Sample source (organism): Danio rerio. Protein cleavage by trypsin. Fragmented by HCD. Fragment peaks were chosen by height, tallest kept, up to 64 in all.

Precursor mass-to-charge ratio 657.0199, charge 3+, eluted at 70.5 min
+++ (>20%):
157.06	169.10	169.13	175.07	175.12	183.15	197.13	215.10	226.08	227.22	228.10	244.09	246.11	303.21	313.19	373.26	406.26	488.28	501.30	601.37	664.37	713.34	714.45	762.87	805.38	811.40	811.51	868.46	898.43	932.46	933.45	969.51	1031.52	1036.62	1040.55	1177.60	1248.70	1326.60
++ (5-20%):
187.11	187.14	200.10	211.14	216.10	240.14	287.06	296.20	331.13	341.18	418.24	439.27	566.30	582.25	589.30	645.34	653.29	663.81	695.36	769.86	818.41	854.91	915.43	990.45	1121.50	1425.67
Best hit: VN(+0.98)YSQKPDGPAPIIDVVR (high)
Modifications: deamidation on N2; Elemental formula: C88H141N23O28; Error: +3.2 ppm; Explained intensity: 28%; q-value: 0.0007; Protein match: Large ribosomal subunit protein uL15 (rpl27a, Q6P2M0); Order taken from the database: V1-N2, Y3-K6, P10-A11
Annotation:
* 175.12 = y1
* 187.11 = a2
* 215.10 = b2
* 341.18 = KPD internal
* 373.26 = y3
* 406.26 = y7^2
* 488.28 = y4
* 601.37 = y5
* 714.45 = y6
* 811.51 = y7
* 818.41 = b7
* 915.43 = b8-H2O
* 990.45 = b9
* 1036.62 = y10
* 1248.70 = y12